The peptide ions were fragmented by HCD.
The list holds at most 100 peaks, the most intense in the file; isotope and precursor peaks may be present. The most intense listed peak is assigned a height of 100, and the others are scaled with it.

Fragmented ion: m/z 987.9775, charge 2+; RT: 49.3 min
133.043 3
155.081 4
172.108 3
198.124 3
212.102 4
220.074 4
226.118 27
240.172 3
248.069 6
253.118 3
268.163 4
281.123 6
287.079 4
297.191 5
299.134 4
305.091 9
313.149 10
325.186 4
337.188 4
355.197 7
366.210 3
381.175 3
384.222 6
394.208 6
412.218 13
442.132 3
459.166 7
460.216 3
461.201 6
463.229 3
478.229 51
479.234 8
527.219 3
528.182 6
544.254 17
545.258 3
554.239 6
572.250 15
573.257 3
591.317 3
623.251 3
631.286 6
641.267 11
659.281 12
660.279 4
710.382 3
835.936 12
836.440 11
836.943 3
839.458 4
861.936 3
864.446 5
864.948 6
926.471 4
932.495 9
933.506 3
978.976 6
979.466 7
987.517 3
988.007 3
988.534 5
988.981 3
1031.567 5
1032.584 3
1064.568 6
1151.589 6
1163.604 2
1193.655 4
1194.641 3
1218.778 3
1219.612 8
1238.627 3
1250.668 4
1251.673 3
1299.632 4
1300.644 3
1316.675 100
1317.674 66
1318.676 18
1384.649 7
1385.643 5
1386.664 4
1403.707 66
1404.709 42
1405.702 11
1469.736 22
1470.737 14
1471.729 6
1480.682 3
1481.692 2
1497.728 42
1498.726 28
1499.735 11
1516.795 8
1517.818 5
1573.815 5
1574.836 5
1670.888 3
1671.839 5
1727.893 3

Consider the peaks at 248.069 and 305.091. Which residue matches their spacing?
Observed difference: 57.022. Matching residue: glycine (G). Residue mass: 57.021.

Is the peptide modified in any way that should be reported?
Yes - carbamidomethylation on C1.

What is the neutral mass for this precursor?
1973.940 Da, found by subtracting 1.00728 from the m/z and multiplying the difference by 2.

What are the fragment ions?
133.043  a1
155.081  GP internal
198.124  PQ-CO internal
212.102  GPG internal
220.074  a2
226.118  PQ internal
248.069  b2
253.118  y2
268.163  PGL internal
287.079  b3-H2O
299.134  SGPG internal
305.091  b3
313.149  PQS internal
325.186  NLP internal
355.197  PGLS internal
381.175  y3
459.166  b5
460.216  y4-H2O
461.201  y4-NH3
478.229  y4
479.234  y4 isotope
544.254  a6
545.258  a6 isotope
554.239  b6-H2O
572.250  b6
573.257  b6 isotope
591.317  y5
631.286  a7
641.267  b7-H2O
659.281  b7
660.279  b7 isotope
835.936  y16++
836.440  y16++ isotope
836.943  y16++ 2nd isotope
864.446  y17++
864.948  y17++ isotope
932.495  y8
933.506  y8 isotope
978.976  precursor-H2O++
1031.567  y9
1219.612  y11
1316.675  y12
1317.674  y12 isotope
1318.676  y12 2nd isotope
1384.649  b14
1385.643  b14 isotope
1403.707  y13
1404.709  y13 isotope
1405.702  y13 2nd isotope
1469.736  a15
1470.737  a15 isotope
1471.729  a15 2nd isotope
1497.728  b15
1498.726  b15 isotope
1499.735  b15 2nd isotope
1516.795  y14
1573.815  y15
1727.893  y17

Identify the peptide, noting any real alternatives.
{"C[+57.0215]SGPGLSPGMVRANLPQSF": "firm"}

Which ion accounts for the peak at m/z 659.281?
m/z 659.281 is b7: the first 7 residues (CSGPGLS), charge 1+.

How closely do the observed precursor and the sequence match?
The error is -2.4 ppm, given a calculated m/z of 987.9799.

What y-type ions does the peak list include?
y2, y3, y4, y5, y8, y9, y11, y12, y13, y14, y15, y16 and y17.

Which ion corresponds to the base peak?
The peak at m/z 1316.675 comes from y12, that is, the last 12 residues (PGMVRANLPQSF), charge 1+.